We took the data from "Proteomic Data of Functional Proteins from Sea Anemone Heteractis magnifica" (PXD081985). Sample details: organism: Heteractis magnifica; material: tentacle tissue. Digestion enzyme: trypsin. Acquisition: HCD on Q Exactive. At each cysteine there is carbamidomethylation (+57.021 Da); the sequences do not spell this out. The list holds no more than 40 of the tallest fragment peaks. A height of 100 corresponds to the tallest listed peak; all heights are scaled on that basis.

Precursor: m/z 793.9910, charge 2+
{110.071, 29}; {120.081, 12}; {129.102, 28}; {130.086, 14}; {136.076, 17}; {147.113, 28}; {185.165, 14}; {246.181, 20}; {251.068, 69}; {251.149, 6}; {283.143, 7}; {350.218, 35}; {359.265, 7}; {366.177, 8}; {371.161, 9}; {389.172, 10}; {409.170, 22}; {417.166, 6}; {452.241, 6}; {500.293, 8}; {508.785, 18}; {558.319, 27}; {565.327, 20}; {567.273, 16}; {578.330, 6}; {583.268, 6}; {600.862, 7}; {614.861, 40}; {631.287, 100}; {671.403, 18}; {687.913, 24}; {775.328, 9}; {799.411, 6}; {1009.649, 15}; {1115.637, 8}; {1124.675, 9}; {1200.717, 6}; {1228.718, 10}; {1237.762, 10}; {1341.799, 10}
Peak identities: 147.113 y1, 246.181 y2, 359.265 y3, 1009.649 y9, 1124.675 y10, 1237.762 y11, 687.913 y12++, 350.218 b3, 578.330 b5, 1115.637 b10, 558.319 b10++, 1228.718 b11, 614.861 b11++, 1341.799 b12, 671.403 b12++, 129.102 y1-H2O, 130.086 y1-NH3, 185.165 a2, 1200.717 a11, 251.149 HL internal, 366.177 HLD internal, 110.071 imm. H
Putative IDs:
  IVHLDVRPANILVK, probability 0.98
Formula: C73H127N21O18; Mass error: +0.4 ppm; Matched intensity: 52%; Backbone bonds with an ion: 8 of 13; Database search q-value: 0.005; Order taken from the database: I1-V2, V6-N10